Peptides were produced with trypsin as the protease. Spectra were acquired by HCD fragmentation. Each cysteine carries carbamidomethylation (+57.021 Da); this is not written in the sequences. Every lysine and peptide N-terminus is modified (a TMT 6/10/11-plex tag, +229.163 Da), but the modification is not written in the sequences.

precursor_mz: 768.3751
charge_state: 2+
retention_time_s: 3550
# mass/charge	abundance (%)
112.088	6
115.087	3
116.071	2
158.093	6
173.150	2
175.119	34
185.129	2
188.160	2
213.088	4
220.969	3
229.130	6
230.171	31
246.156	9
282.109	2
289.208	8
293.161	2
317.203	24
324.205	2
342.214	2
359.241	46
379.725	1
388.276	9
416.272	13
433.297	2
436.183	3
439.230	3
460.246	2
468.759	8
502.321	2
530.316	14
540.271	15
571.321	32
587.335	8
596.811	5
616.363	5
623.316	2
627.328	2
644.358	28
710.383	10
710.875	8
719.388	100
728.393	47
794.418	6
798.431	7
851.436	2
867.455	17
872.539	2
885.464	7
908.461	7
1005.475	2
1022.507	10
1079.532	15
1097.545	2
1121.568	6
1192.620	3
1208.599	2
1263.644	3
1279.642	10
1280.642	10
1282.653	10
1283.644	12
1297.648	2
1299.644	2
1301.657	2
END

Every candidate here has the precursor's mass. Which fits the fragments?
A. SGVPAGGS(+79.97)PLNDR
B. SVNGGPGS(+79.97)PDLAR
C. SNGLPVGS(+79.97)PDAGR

Selected: B, SVNGGPGS(+79.97)PDLAR.

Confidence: confident, 99%
Annotation:
y1 175.119
y2 246.156
y3 359.241
y5 571.321
b1 317.203
b2 416.272
b3 530.316
b4 587.335
b5 644.358
b7 798.431
y1-NH3 158.093
y2-NH3 229.130
y3-NH3 342.214
y8-H3PO4 794.418
y9-H3PO4 851.436
y10-H3PO4 908.461
y11-H3PO4 1022.507
y12-H3PO4 1121.568
b5-NH3 627.328
b8-H3PO4 867.455
b10-H3PO4 1079.532
b11-H3PO4 1192.620
a1 289.208
a2 388.276
a3 502.321
a5 616.363
prec-H3PO4++ 719.388
internal LA 185.129
internal PD 213.088
imm(R-NH3) 112.088
intact tag 230.171